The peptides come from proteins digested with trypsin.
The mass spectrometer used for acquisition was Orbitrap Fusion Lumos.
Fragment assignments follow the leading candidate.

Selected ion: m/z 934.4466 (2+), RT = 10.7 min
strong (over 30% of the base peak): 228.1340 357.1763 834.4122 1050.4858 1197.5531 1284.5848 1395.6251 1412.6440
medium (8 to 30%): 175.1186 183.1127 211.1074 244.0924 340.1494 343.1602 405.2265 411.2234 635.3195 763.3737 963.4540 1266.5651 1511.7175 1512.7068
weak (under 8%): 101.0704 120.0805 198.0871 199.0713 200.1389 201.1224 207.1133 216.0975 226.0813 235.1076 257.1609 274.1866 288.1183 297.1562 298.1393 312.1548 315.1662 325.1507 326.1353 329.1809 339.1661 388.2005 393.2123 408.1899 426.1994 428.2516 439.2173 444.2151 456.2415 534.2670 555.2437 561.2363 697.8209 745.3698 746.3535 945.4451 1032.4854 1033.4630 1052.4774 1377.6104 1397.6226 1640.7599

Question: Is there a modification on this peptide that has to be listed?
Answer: No reportable modification.

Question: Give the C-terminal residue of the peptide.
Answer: Arginine, R.

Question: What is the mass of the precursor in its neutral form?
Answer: Applying (m/z − 1.00728) × 2 yields 1866.879 Da.

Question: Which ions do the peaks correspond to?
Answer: 101.0704 (imm. Q), 120.0805 (imm. F), 175.1186 (y(1)), 198.0871 (int QS-H2O), 200.1389 (a(2)), 207.1133 (int SF-CO), 211.1074 (b(2)-NH3), 216.0975 (int QS), 226.0813 (int NE-H2O), 228.1340 (b(2)), 235.1076 (int SF), 244.0924 (int NE), 257.1609 (y(2)-NH3), 274.1866 (y(2)), 288.1183 (int SEA), 297.1562 (int VQS-H2O), 315.1662 (int VQS), 325.1507 (int NEV-H2O), 329.1809 (a(3)), 339.1661 (b(3)-H2O), 340.1494 (b(3)-NH3), 343.1602 (int NEV), 357.1763 (b(3)), 388.2005 (y(3)-NH3), 405.2265 (y(3)), 428.2516 (a(4)), 439.2173 (b(4)-NH3), 456.2415 (b(4)), 534.2670 (y(4)), 635.3195 (y(5)), 697.8209 (y(12)-H2O²⁺), 745.3698 (y(6)-H2O), 746.3535 (y(6)-NH3), 763.3737 (y(6)), 834.4122 (y(7)), 945.4451 (y(8)-H2O), 963.4540 (y(8)), 1033.4630 (y(9)-NH3), 1050.4858 (y(9)), 1197.5531 (y(10)), 1266.5651 (y(11)-H2O), 1284.5848 (y(11)), 1395.6251 (y(12)-NH3), 1412.6440 (y(12)), 1511.7175 (y(13)), 1640.7599 (y(14))

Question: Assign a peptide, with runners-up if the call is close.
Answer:
#1 LNEVQSFSEAQTEMVR (very high, 99%)

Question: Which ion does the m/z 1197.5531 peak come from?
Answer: Assignment for m/z 1197.5531: y(10), i.e. the last 10 residues (FSEAQTEMVR), charge 1+.

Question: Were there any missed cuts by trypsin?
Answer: Missed cleavages: none.

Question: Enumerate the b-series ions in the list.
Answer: b2, b3 and b4.